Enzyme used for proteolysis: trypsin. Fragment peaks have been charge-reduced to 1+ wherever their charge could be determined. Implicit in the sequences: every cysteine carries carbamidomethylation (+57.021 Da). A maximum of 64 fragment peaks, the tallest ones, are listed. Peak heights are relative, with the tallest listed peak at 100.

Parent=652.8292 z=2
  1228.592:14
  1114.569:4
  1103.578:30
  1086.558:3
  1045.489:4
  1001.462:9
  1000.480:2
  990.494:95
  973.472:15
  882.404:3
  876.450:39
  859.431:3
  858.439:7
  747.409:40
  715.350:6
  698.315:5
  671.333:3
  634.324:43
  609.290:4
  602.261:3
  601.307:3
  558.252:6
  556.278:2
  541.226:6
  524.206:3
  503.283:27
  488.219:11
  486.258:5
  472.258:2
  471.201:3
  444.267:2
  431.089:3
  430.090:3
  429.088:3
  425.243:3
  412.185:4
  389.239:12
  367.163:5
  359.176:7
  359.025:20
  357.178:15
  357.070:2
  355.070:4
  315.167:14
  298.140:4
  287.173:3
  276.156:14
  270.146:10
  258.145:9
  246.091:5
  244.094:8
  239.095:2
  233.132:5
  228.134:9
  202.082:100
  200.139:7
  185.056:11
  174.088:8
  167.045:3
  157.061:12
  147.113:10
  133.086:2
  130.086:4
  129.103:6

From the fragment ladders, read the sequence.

Neutral precursor mass: 1303.644 Da, from m/z 652.8292 at charge 2+.

We read the y series from the C-terminus, starting from water plus a proton (19.018):
y1 147.113: +128.095 = K
y2 276.156: +129.043 = E
y3 389.239: +113.083 = L/I
y4 503.283: +114.044 = N
y5 634.324: +131.041 = M
y6 747.409: +113.085 = L/I
y7 876.450: +129.041 = E
y8 990.494: +114.044 = N
y9 1103.578: +113.084 = L/I
Between the last y ion and the whole peptide (MH+): 201.07 = a mass that would fit N + S

The b-ion series, read from the N-terminus, with a start of 1.007 (one proton):
b2 202.082: +201.075 = a mass that would fit N + S
b3 315.167: +113.085 = L/I
b5 558.252: +243.085 = a mass that would fit D + Q, or E + N, or G + W
b6 671.333: +113.081 = L/I

The steps fix (201.075 Da)LNELMNLEK, where a mass stands for residues that they leave open. Each L may be isoleucine.

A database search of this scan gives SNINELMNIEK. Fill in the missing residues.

Gap 201.075 -> SN (201.075)
The whole peptide comes to 1303.644 Da, against 1303.644 measured.

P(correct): 0.99
Explained peaks: 147.113 = y1, 276.156 = y2, 389.239 = y3, 503.283 = y4, 634.324 = y5, 747.409 = y6, 876.450 = y7, 990.494 = y8, 1103.578 = y9, 202.082 = b2, 315.167 = b3, 558.252 = b5, 671.333 = b6, 129.103 = y1-H2O, 130.086 = y1-NH3, 258.145 = y2-H2O, 486.258 = y4-NH3, 858.439 = y7-H2O, 859.431 = y7-NH3, 973.472 = y8-NH3, 1086.558 = y9-NH3, 185.056 = b2-NH3, 298.140 = b3-NH3, 412.185 = b4-NH3, 541.226 = b5-NH3, 174.088 = a2, 287.173 = a3, 200.139 = int. NI-CO, 228.134 = int. NI, 244.094 = int. NE, 246.091 = int. MN, 357.178 = int. INE, 359.176 = int. LMN, 472.258 = int. LMNI, 488.219 = int. NELM